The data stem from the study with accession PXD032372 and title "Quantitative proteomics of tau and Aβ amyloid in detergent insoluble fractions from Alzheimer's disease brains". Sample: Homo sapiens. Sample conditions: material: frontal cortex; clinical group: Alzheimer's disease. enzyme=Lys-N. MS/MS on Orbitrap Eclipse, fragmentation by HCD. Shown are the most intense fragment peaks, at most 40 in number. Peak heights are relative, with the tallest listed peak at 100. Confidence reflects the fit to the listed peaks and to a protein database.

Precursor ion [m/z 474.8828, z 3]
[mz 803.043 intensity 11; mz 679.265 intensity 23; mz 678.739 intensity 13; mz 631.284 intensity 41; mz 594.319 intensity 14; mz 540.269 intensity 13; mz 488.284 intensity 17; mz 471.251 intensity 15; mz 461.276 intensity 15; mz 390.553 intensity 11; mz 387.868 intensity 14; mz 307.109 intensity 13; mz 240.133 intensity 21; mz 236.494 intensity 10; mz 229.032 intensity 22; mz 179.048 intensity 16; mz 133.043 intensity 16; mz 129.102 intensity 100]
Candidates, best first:
1. KVAGDC(+57.02)LDEKQC(+57.02) (0.90)
Molecular formula: C56H95N17O22S2; Precursor mass error: -0.9 ppm; Backbone bonds with an ion: 5 of 11; From protein: Leucine-rich repeat-containing protein 59 (LRRC59, Q96AG4); Protein positions: 126-137; Protein's organism: Homo sapiens; Neutral mass: 1421.627 Da; Order not shown by the fragments: K1-D5, D8-K10
Fragment assignments: 133.043 is immonium C(cam), 179.048 is y1, 307.109 is y2, 471.251 is b5, 631.284 is b6, 679.265 is y5